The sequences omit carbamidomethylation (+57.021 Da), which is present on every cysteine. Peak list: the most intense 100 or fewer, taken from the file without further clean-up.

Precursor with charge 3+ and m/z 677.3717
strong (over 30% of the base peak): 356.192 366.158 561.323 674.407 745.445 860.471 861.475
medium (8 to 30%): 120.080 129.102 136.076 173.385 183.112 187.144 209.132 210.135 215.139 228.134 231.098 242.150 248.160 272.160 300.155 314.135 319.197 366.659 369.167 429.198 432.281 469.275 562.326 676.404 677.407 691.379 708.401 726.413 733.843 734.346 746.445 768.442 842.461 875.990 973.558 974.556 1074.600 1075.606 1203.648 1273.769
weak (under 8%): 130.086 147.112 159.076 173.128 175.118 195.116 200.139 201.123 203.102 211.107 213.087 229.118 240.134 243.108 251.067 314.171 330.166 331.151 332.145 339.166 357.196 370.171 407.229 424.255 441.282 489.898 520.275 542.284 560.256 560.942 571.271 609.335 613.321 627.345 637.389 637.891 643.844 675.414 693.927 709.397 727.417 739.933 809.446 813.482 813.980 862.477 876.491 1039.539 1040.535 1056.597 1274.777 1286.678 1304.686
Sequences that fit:
  LNQIGTVTETLDAIELATK (confident)
Molecular formula: C88H152N22O32
Share of listed intensity explained: 67%
Order not shown by the fragments: L1-N2, G5-T6
Ions assigned: 860.47: y8, 356.19: b3, 861.48: y8 M+1, 745.45: y7, 674.41: y6, 561.32: y5, 432.28: y4, 248.16: y2, 319.20: y3, 1074.60: y10, 973.56: y9, 469.28: b4, 272.16: y5-H2O++, 228.13: b2, 187.14: int TL-CO, 231.10: int TE, 314.14: int TET-H2O, 974.56: y9 M+1, 708.40: b7-H2O, 746.45: y7 M+1, 215.14: int TL, 726.41: b7, 242.15: int QI, 1075.61: y10 M+1, 429.20: int DAIE, 183.11: int TV-H2O, 842.46: y8-H2O, 300.16: int LDA, 129.10: y1-H2O, 1203.65: y11, 562.33: y5 M+1, 243.11: int NQ, 201.12: int TV, 213.09: int TE-H2O, 1040.54: b10-H2O M+1, 339.17: b3-NH3, 627.35: b6, 332.15: int TET, 1039.54: b10-H2O, 609.34: b6-H2O, 675.41: y6 M+1, 159.08: int GT, 862.48: y8 M+2, 727.42: b7 M+1, 357.20: b3 M+1, 130.09: y1-NH3, 147.11: y1, 809.45: b8-H2O, 1304.69: y12, 229.12: int LD, 200.14: a2, 203.10: int TE-CO, 173.13: int TV-CO, 441.28: a4, 330.17: int VTE, 314.17: int AIE, 211.11: b2-NH3, 1286.68: y12-H2O, 1056.60: y10-H2O, 643.84: y12-H2O++

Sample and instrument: Sample conditions: organism: human gut microbiota; material: fecal microbes (stool). Proteolytic enzyme: trypsin. Instrument: Orbitrap Fusion, HCD.